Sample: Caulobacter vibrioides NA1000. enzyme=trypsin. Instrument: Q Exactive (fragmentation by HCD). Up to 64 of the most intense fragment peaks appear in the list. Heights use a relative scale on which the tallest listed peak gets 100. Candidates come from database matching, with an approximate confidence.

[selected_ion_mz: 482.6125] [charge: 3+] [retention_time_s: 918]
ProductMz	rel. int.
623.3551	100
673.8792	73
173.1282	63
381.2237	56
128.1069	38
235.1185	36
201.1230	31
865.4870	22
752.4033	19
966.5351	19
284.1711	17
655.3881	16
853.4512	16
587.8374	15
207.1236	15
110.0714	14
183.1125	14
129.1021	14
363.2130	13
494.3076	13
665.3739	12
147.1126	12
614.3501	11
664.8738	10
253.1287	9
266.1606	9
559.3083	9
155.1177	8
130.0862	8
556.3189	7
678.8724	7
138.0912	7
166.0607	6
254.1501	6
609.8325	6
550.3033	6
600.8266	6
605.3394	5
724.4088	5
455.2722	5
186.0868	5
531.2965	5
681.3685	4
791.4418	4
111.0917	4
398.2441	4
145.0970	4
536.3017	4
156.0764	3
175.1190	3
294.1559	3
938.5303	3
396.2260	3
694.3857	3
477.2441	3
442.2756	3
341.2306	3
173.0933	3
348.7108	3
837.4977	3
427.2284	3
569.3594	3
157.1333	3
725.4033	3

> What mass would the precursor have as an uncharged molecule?
By the relation M = (m/z − 1.00728) × 3, M is 1444.816 Da.

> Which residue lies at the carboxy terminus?
It is lysine (K).

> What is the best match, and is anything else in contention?
VTAIRNPAELPHK (0.99)

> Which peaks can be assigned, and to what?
{"y1 +K": 147.1126, "y2 +H": 284.1711, "y3 +P": 381.2237, "y4 +L": 494.3076, "y5 +E": 623.3551, "y6 +A": 694.3857, "y7 +P": 791.4418, "y7 2+": 396.2260, "y9 2+ +RN": 531.2965, "y10 2+ +I": 587.8374, "y12 2+ +TA": 673.8792, "b2 +VT": 201.1230, "b6": 655.3881, "y1-H2O": 129.1021, "y1-NH3": 130.0862, "y2-H2O": 266.1606, "y3-H2O": 363.2130, "y5-H2O": 605.3394, "y11-H2O 2+": 614.3501, "y12-H2O 2+": 664.8738, "b2-H2O": 183.1125, "b3-H2O": 254.1501, "a2": 173.1282, "internal TA-CO": 145.0970, "internal TA": 173.0933, "internal PH-CO": 207.1236, "internal PH": 235.1185, "internal AIR": 341.2306, "internal TAIR": 442.2756, "internal AIRN": 455.2722, "internal ELPH": 477.2441, "imm H": 110.0714, "y12-H2O 2+ isotope": 665.3739}

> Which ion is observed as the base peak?
m/z 623.3551 is due to y5, that is, the last 5 residues (ELPHK), charge 1+.

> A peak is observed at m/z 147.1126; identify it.
The ion observed at m/z 147.1126 is y1. It represents the last residue (K), charge 1+.